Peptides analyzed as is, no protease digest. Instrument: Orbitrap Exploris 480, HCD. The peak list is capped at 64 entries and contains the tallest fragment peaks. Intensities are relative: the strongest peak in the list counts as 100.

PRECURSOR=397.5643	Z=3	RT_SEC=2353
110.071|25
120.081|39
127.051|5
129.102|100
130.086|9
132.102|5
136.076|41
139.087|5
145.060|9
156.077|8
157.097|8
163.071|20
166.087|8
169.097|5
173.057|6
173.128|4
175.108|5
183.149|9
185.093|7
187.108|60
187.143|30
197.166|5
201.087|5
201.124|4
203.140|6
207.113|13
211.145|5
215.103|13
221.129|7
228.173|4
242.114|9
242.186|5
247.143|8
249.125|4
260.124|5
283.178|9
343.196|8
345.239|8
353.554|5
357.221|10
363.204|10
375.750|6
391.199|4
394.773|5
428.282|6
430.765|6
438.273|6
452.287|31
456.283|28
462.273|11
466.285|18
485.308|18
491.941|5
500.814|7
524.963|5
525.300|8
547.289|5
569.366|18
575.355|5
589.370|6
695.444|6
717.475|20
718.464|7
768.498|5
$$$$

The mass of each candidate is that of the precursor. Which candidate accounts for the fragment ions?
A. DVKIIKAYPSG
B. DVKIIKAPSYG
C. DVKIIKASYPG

Chosen: A (DVKIIKAYPSG). b and y ion matches: 8 for A, 5 for B and 5 for C.

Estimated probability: 99%
Identified fragments:
y2 163.071
y3 260.124
b2 215.103
b3 343.196
b4 456.283
b5 569.366
b7 768.498
b8++ 466.285
y2-H2O 145.060
y3-H2O 242.114
b4-H2O 438.273
b7-H2O++ 375.750
a2 187.108
KAY internal 363.204
imm. Y 136.076